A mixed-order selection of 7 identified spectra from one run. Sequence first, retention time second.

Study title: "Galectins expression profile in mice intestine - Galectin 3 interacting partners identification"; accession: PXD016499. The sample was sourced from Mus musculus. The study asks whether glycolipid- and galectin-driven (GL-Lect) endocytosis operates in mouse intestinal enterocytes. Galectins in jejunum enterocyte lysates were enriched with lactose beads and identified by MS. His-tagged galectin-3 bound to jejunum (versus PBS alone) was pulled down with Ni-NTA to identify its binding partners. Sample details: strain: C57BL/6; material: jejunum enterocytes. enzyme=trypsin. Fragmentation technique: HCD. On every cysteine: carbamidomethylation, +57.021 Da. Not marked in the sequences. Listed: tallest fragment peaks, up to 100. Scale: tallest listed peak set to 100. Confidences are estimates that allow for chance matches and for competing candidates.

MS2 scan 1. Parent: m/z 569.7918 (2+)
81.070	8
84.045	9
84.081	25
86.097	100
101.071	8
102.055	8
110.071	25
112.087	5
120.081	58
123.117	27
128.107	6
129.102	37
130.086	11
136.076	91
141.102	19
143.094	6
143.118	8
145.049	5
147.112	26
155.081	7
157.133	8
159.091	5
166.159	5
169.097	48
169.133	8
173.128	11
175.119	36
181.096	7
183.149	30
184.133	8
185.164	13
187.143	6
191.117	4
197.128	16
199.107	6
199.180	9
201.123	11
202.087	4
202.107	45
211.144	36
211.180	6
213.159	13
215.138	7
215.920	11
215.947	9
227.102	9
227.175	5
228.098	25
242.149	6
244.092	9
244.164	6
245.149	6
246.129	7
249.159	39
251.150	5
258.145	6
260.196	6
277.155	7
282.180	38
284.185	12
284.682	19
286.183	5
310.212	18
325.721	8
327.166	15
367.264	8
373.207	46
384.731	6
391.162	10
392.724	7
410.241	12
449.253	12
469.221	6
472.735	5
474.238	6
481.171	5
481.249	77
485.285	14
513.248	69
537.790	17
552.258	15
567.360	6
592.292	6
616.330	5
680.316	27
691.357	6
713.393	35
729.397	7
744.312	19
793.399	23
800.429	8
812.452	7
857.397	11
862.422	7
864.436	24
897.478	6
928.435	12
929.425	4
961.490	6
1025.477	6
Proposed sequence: LPALQM[+15.9949]FM[+15.9949]R
Match probability: 99%
Fragment matches: 86.10 is imm(L/I) | 481.25 is y8-CH4SO++ | 513.25 is y8++ | 120.08 is imm(F) | 282.18 is b3 | 211.14 is b2 | 175.12 is y1 | 183.15 is a2 | 680.32 is y5-CH4SO | 864.44 is y7-CH4SO | 793.40 is y6-CH4SO | 744.31 is y5 | 537.79 is p-CH4SO++ | 552.26 is y4-CH4SO | 928.44 is y7 | 410.24 is int. PALQ | 857.40 is y6 | 84.05 is imm(Q-NH3) | 101.07 is imm(Q) | 469.22 is y3 | 1025.48 is y8 | 961.49 is y8-CH4SO | 112.09 is imm(R-NH3)
RT (min): 56.0

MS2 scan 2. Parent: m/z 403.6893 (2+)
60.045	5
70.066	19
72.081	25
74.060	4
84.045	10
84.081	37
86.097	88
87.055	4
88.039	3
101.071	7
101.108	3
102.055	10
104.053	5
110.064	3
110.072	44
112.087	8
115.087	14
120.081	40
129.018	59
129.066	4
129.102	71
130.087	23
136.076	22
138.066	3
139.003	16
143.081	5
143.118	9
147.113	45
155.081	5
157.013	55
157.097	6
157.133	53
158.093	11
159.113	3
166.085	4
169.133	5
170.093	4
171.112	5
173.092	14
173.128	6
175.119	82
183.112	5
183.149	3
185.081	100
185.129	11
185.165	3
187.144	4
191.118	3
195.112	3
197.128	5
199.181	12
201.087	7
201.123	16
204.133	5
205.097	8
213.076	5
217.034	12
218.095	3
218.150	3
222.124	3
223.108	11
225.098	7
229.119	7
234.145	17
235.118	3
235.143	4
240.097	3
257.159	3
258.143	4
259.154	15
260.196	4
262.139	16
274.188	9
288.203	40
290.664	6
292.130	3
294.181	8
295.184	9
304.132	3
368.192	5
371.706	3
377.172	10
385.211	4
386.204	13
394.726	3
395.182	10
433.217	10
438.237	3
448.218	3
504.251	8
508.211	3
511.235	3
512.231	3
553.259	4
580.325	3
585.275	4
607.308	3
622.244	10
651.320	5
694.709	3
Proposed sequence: ALNMDDK
Match probability: 95%
Fragment matches: 86.10 is imm(L/I) | 129.10 is y1-H2O | 157.13 is a2 | 147.11 is y1 | 84.08 is imm(K-NH3) | 130.09 is y1-NH3 | 262.14 is y2 | 185.13 is b2 | 377.17 is y3 | 395.18 is p-NH3++ | 622.24 is y5 | 104.05 is imm(M) | 87.06 is imm(N) | 88.04 is imm(D) | 508.21 is y4 | 101.11 is imm(K)
RT (min): 24.4

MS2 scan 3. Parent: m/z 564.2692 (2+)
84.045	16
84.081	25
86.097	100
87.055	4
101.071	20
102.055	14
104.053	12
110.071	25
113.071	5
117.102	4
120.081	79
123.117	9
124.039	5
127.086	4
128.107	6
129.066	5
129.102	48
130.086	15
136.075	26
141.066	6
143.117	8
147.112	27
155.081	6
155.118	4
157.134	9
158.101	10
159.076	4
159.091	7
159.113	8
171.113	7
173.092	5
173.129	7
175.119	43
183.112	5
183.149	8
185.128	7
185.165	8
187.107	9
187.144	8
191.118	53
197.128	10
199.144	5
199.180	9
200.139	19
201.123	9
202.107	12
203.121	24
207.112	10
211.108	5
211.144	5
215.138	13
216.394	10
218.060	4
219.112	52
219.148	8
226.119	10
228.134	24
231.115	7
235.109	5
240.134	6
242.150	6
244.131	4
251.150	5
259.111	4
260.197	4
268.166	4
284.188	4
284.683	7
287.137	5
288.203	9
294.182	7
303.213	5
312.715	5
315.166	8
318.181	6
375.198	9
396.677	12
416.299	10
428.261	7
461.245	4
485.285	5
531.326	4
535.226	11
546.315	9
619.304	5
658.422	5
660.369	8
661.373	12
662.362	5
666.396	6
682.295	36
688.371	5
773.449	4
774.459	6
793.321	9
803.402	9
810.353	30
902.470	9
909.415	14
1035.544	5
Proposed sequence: AFVQFCAER
Match probability: 99%
Fragment matches: 120.08 is imm(F) | 191.12 is a2 | 219.11 is b2 | 175.12 is y1 | 682.30 is y5 | 810.35 is y6 | 101.07 is imm(Q) | 84.05 is imm(E-H2O) | 909.42 is y7 | 102.06 is imm(E) | 396.68 is y6-H2O++ | 535.23 is y4 | 375.20 is y3 | 793.32 is y6-NH3 | 318.18 is b3 | 287.14 is y2-NH3 | 259.11 is y4-H2O++
Probable second peptide in the scan: DKEATQELIEDLRK/3 at m/z 563.30, with 147.11 is y1 | 244.13 is b2 | 303.21 is y2 | 416.30 is y3 | 531.33 is y4 | 660.37 is y5 | 773.45 is y6
RT (min): 50.5

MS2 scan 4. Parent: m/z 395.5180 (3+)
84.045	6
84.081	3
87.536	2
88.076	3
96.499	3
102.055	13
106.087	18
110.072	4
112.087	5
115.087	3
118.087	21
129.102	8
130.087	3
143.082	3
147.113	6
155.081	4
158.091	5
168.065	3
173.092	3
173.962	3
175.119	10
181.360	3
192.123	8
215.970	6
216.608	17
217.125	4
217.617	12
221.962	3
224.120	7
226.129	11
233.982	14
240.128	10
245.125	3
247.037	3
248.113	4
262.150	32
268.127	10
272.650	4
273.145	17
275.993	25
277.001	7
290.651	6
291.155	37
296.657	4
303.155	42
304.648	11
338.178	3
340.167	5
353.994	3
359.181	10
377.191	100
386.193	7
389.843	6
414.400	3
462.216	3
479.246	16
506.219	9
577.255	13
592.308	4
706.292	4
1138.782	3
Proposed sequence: QRGHEAEDSR
Match probability: 99%
Fragment matches: 262.15 is y2 | 479.25 is b4 | 102.06 is imm(E) | 577.26 is y5 | 304.65 is b5++ | 240.13 is b4++ | 175.12 is y1 | 506.22 is y4 | 389.84 is p-NH3+++ | 84.05 is imm(E-H2O) | 112.09 is imm(R-NH3) | 340.17 is b6++ | 158.09 is y1-NH3 | 110.07 is imm(H) | 706.29 is y6 | 462.22 is b4-NH3 | 245.13 is y2-NH3
RT (min): 14.8

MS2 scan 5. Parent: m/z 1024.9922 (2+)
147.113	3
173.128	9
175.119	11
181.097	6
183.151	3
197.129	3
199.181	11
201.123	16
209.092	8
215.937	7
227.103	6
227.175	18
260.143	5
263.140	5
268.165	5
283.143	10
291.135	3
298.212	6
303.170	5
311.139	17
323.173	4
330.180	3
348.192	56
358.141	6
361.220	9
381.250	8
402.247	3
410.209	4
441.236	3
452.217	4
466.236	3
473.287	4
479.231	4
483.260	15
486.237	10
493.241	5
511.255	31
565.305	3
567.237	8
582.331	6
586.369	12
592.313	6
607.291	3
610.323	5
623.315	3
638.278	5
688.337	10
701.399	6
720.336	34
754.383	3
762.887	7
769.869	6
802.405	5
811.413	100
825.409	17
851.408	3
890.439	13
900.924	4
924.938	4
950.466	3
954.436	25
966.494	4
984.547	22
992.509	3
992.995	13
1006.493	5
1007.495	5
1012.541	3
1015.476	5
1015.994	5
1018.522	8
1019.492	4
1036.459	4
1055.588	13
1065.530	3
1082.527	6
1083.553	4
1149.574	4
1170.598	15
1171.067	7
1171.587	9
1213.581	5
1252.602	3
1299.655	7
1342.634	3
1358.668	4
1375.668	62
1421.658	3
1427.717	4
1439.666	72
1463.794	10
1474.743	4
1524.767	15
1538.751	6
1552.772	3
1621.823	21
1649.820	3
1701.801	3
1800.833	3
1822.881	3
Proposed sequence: SIFYVPEMKPSM[+15.9949]FDVSR
Match probability: 99%
Fragment matches: 1439.67 is y12 | 1375.67 is y12-CH4SO | 348.19 is b3 | 720.34 is y12++ | 511.26 is b4 | 954.44 is y8 | 201.12 is b2 | 483.26 is a4 | 890.44 is y8-CH4SO | 993.00 is p-CH4SO++ | 175.12 is y1 | 486.24 is int. PEMK | 688.34 is y12-CH4SO++ | 173.13 is a2 | 361.22 is y3 | 358.14 is int. PEM | 1082.53 is y9 | 769.87 is y13++ | 592.31 is b5-H2O | 582.33 is a5 | 1213.58 is y10 | 493.24 is b4-H2O | 1015.99 is p-H2O++ | 610.32 is b5 | 1474.74 is y13-CH4SO | 924.94 is y15++ | 410.21 is int. FYV | 1149.57 is y10-CH4SO | 1421.66 is y12-H2O | 330.18 is b3-H2O | 607.29 is y10++ | 1701.80 is y14 | 851.41 is y14++ | 623.32 is y5
RT (min): 73.3

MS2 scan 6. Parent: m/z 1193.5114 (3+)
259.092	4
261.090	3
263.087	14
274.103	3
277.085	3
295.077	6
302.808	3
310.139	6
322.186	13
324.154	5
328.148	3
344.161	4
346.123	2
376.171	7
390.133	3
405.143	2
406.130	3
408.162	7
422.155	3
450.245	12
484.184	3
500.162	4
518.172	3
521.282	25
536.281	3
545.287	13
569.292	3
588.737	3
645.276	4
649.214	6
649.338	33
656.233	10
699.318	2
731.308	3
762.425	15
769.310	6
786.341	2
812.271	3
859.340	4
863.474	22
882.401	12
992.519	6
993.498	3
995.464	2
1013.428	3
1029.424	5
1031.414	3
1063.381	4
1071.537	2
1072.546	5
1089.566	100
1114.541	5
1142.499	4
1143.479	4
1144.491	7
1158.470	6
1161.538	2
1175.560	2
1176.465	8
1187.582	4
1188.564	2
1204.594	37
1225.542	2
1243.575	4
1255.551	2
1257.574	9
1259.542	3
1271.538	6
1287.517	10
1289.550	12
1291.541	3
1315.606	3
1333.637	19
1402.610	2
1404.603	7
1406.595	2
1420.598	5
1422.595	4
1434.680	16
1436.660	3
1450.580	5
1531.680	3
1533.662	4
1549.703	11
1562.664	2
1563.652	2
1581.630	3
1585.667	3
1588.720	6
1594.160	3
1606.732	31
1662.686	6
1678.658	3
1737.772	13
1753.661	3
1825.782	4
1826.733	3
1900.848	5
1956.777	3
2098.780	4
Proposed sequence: M[+15.9949]M[+15.9949]LPPECGDLLMEEYMGDTEDPETLQAQFR
Match probability: 99%
Fragment matches: 1089.57 is y9 | 1204.59 is y10 | 649.34 is y5 | 1606.73 is y14 | 521.28 is y4 | 863.47 is y7 | 1333.64 is y11 | 1434.68 is y12 | 762.43 is y6 | 545.29 is y9++ | 1737.77 is y15 | 322.19 is y2 | 450.25 is y3 | 1289.55 is b11 | 1549.70 is y13 | 656.23 is int. PPECGD | 1176.47 is b10 | 1144.49 is y29+++ | 408.16 is b3 | 992.52 is y8 | 1271.54 is b11-H2O | 1588.72 is y14-H2O | 295.08 is b2 | 1158.47 is b10-H2O | 310.14 is int. PET-H2O | 324.15 is int. PPE | 1072.55 is y9-NH3 | 1420.60 is b12 | 1900.85 is y16 | 259.09 is int. EE | 1063.38 is b9 | 344.16 is b3-CH4SO | 328.15 is int. PET | 422.16 is int. EEY | 731.31 is b6 | 390.13 is int. MEE | 569.29 is int. PETLQ | 274.10 is int. GDT | 536.28 is y9-H2O++ | 484.18 is int. PPEC | 261.09 is int. ME | 346.12 is int. DTE | 405.14 is int. MGDT
RT (min): 95.0

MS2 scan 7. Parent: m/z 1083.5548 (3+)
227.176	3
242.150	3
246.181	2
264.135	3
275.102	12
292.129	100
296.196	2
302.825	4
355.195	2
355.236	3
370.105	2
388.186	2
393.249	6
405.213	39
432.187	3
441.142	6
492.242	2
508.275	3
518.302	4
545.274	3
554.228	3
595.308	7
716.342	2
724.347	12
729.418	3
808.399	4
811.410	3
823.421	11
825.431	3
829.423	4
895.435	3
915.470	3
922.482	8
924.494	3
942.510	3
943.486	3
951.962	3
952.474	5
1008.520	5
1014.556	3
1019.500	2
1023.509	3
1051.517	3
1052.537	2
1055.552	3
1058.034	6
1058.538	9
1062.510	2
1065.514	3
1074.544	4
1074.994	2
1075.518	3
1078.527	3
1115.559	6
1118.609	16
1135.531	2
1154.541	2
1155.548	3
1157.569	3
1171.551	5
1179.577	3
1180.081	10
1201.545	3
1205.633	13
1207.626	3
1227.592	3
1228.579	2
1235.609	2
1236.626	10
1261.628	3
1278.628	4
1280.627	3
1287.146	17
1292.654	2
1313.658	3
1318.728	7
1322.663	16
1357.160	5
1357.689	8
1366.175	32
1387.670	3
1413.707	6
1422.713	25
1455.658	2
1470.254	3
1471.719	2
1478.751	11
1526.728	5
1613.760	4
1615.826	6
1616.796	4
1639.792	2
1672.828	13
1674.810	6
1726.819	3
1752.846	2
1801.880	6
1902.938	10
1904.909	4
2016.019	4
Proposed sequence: YQILSATLEDVLTEGHCLSPVVVESDFVK
Match probability: 99%
Fragment matches: 292.13 is b2 | 405.21 is b3 | 1366.18 is y25++ | 1422.71 is y26++ | 1287.15 is y23++ | 1118.61 is y10 | 1322.66 is y24++ | 1672.83 is y15 | 1205.63 is y11 | 275.10 is b2-NH3 | 724.35 is y6 | 823.42 is y7 | 1478.75 is y13 | 1180.08 is y21++ | 1236.63 is y22++ | 1902.94 is y17 | 1058.54 is y19++ 13C | 922.48 is y8 | 1357.69 is y25-NH3++ | 595.31 is y5 | 1318.73 is y12 | 1413.71 is y26-H2O++ | 393.25 is y3 | 1615.83 is y14 | 1115.56 is y20++ | 1058.03 is y19++ | 1801.88 is y16 | 1357.16 is y25-H2O++ | 1008.52 is y18++ | 1171.55 is y21-NH3++ | 518.30 is b4 | 2016.02 is y18 | 808.40 is y14++ | 1278.63 is y23-NH3++ | 1616.80 is b15-NH3 | 508.28 is y4 | 951.96 is y17++ | 1470.25 is y27-H2O++ | 264.14 is a2 | 242.15 is int. QI | 1155.55 is b21-NH3++ | 1227.59 is y22-H2O++ | 227.18 is int. IL | 1313.66 is y24-H2O++ | 355.24 is int. QIL | 296.20 is int. PVV | 388.19 is b3-NH3 | 1752.85 is b16-H2O | 246.18 is y2
RT (min): 102.6